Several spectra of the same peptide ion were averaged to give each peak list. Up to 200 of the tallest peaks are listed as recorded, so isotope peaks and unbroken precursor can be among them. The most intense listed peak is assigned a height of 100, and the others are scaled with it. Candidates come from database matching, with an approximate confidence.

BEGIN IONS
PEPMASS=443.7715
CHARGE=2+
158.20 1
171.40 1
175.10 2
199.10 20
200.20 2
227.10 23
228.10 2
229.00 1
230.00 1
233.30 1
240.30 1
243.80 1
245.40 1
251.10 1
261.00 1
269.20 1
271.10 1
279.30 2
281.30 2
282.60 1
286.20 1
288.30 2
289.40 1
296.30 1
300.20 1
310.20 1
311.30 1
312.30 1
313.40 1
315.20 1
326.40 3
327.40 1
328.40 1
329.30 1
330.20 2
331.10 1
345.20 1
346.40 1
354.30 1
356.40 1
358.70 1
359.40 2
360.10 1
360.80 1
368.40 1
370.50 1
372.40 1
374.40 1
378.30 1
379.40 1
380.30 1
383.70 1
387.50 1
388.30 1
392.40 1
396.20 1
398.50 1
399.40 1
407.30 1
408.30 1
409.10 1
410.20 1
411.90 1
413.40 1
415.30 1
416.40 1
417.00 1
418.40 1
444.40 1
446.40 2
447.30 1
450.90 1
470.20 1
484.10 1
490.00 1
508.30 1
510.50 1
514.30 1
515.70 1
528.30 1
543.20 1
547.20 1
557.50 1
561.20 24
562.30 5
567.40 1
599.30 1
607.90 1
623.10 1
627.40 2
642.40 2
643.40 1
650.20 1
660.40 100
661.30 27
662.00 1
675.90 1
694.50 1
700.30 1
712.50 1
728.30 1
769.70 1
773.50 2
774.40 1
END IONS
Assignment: LLVDSALR
How sure: 99%
Mods: none; Chemical formula: C39H71N11O12; Explained intensity: 76%; Cleavages seen: 3 of 7
Peak labels: 199.10 (a2); 227.10 (b2); 326.40 (b3); 446.40 (y4); 447.30 (y4 13C); 561.20 (y5); 562.30 (y5 13C); 660.40 (y6); 661.30 (y6 13C)

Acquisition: Sample species: Escherichia coli. Peptides were fragmented with CID. Fragments were measured at unit resolution, so match them within 0.5 m/z.